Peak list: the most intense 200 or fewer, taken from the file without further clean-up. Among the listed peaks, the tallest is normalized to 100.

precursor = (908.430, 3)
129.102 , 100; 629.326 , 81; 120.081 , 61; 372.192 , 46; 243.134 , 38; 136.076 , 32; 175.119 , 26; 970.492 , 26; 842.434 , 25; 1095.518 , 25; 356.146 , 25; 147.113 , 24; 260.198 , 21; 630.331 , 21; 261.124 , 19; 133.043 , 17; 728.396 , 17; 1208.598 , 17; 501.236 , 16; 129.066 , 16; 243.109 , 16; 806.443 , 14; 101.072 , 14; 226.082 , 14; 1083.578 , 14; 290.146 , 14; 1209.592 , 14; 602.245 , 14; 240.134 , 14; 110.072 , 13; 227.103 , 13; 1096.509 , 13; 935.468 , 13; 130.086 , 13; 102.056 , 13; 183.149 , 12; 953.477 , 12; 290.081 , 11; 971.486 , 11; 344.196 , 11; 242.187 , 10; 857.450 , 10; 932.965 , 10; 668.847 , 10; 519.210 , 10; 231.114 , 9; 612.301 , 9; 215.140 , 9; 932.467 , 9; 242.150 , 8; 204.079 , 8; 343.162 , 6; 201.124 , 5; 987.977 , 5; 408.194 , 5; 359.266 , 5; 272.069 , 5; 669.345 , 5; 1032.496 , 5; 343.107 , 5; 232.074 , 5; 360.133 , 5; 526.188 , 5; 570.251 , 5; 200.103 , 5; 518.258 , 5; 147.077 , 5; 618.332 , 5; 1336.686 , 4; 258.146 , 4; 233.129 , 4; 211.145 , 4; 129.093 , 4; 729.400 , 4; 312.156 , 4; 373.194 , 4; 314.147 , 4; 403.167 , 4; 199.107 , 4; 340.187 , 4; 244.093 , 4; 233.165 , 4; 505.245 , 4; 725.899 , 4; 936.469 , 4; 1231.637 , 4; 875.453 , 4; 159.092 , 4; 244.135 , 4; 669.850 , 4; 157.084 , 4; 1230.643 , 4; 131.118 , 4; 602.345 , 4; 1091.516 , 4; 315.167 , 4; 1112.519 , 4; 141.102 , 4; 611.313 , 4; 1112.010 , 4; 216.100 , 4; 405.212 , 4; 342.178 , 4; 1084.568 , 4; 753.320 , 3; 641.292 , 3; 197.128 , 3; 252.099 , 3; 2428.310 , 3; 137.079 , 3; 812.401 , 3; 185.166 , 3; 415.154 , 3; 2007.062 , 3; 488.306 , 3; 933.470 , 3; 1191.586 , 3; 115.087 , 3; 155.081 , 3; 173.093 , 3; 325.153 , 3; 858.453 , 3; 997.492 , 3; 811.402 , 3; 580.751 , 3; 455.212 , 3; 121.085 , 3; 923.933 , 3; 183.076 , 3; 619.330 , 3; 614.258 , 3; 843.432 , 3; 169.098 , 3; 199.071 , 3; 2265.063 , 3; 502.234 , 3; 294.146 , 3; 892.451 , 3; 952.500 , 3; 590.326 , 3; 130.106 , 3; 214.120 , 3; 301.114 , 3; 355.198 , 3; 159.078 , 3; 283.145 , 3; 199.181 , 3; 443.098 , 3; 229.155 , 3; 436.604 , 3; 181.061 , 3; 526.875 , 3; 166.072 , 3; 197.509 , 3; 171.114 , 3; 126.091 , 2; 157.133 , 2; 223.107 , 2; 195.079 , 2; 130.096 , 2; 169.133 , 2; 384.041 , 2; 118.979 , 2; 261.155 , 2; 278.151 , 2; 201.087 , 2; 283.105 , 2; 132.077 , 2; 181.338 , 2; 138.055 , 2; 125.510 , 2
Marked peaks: 101.072 immonium Q | 102.056 immonium E | 120.081 immonium F | 121.085 immonium F 13C | 129.102 y1-H2O | 130.086 y1-NH3 | 130.106 y1-H2O 13C | 133.043 immonium C(cam) | 147.113 y1 | 231.114 a2 | 242.187 y2-H2O | 260.198 y2 | 301.114 int. QGD | 314.147 int. AQN | 325.153 int. NEV-H2O | 343.162 int. NEV | 344.196 a3 | 359.266 y3 | 360.133 int. C[Carbamidomethyl]AQ | 372.192 b3 | 373.194 b3 13C | 403.167 int. LEC[Carbamidomethyl] | 415.154 int. NQGD | 488.306 y4 | 501.236 b4 | 602.345 y5 | 668.847 y11++ | 669.345 y11++ 13C | 669.850 y11++ 13C2 | 806.443 y7 | 811.402 y14++ | 875.453 y15++ | 932.467 y16++ | 932.965 y16++ 13C | 933.470 y16++ 13C2 | 935.468 y8 | 936.469 y8 13C | 987.977 y17-NH3++ | 1095.518 y9 | 1191.586 y10-NH3 | 1208.598 y10 | 1209.592 y10 13C | 1336.686 y11
Interpretation: [Gln->pyro-Glu]-QFLEC[Carbamidomethyl]AQNQGDIKLC[Carbamidomethyl]EGFNEVLK
Certainty: 99%
Also possible: none close
Chemical formula: C118H183N31O39S2 | Calculated monoisotopic mass: 2722.2731 Da | Matched intensity: 39% | Bonds covered: 15 of 22 | Protein: Coiled-coil-helix-coiled-coil-helix domain-containing protein 2 (CHCHD2, Q9Y6H1) | Observed mass: 2722.268 Da | Residues the ladder does not order: Q1-L3, C5-Q7, G10-I12, G17-F18

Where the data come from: Taxon: Homo sapiens. Sample details: material: peripheral blood mononuclear cells; treatment: untreated control; extract: cytoplasmic proteins; method: LC-MS/MS, Q Exactive. Protein cleavage by trypsin. The technique used to fragment the peptides was HCD.